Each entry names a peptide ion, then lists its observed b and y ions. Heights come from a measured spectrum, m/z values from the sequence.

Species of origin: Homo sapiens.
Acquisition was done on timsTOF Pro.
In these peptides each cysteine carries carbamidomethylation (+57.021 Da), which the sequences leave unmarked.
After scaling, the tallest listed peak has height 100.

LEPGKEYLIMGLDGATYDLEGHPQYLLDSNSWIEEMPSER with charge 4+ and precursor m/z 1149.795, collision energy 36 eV
391.194 31 y(3)+
488.246 73 y(4)+
588.771 65 y(9)++
619.287 66 y(5)+
748.329 56 y(6)+
877.372 68 y(7)+
990.456 81 y(8)+
1105.040 100 b(20)++
1166.039 24 y(19)++
1176.535 49 y(9)+
1259.071 21 y(21)++
1263.567 56 y(10)+
1314.636 73 b(24)++

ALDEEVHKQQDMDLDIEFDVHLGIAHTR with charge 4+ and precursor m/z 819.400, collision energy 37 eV
413.226 41 y(3)+
429.198 70 b(4)+
452.759 62 y(8)++
484.263 66 y(4)+
502.293 93 y(9)++
525.764 59 b(9)++
558.241 44 b(5)+
559.807 85 y(10)++
647.307 76 b(11)++
654.368 100 y(6)+
697.862 60 y(12)++
712.827 62 b(12)++
754.404 58 y(13)++
767.452 41 y(7)+
770.341 67 b(13)++
811.918 56 y(14)++
826.883 74 b(14)++
904.511 34 y(8)+
922.463 69 b(8)+
925.973 75 y(16)++
1003.580 29 y(9)+
1005.460 71 b(17)++
1050.521 80 b(9)+
1113.036 49 y(19)++
1118.607 37 y(10)+
1136.507 61 b(19)++
1177.066 20 y(20)++
1178.580 60 b(10)+
1186.042 80 b(20)++
1394.718 40 y(12)+

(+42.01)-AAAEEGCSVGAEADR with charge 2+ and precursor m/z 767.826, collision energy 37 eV
256.129 99 b(3)+
385.172 100 b(4)+
514.214 36 b(5)+
561.263 64 y(5)+
571.236 35 b(6)+
618.284 69 y(6)+
717.353 38 y(7)+
804.385 73 y(8)+
964.415 43 y(9)+
1021.437 48 y(10)+
1150.479 42 y(11)+
1279.522 34 y(12)+

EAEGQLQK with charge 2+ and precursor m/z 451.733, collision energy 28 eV
388.255 89 y(3)+
515.210 100 b(5)+
516.314 8 y(4)+
573.336 54 y(5)+
702.378 87 y(6)+
773.415 8 y(7)+